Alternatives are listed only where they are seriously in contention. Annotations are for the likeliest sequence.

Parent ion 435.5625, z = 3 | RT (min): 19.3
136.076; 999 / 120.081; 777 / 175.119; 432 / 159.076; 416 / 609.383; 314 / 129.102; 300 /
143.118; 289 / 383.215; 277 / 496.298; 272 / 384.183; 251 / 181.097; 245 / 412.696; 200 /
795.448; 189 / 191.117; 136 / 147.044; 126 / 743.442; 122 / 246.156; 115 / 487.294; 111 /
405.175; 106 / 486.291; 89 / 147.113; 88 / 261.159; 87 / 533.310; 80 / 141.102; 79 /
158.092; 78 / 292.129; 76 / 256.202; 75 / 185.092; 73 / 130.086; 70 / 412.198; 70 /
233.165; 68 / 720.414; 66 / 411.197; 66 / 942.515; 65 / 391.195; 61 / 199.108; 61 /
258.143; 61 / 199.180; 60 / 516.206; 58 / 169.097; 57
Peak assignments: y1 +R 175.119, y2 +A 246.156, y3 +H 383.215, y4 +I 496.298, y5 +L 609.383, y6 +E[Carbamidomethyl] 795.448, y7 +F 942.515, b2 +YQ 292.129, y1-NH3 158.092, internal AFE[Carbamidomethyl] 405.175, Imm-F 120.081, Imm-Y 136.076
Proposed sequence: YQAFE[Carbamidomethyl]LIHAR
Chance of being right: 0.90
Theoretical neutral mass: 1303.6673 Da
Error: -1.3 ppm
Bond coverage: 8 of 9
Stretches of unproven order: Y1-Q2

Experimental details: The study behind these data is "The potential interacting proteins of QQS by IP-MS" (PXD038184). Species sampled: Arabidopsis thaliana. Conditions of this sample: material: anthers; time: flower stage 12-15; extract: immunoprecipitate. The digestion used trypsin. Instrument: LTQ, HCD.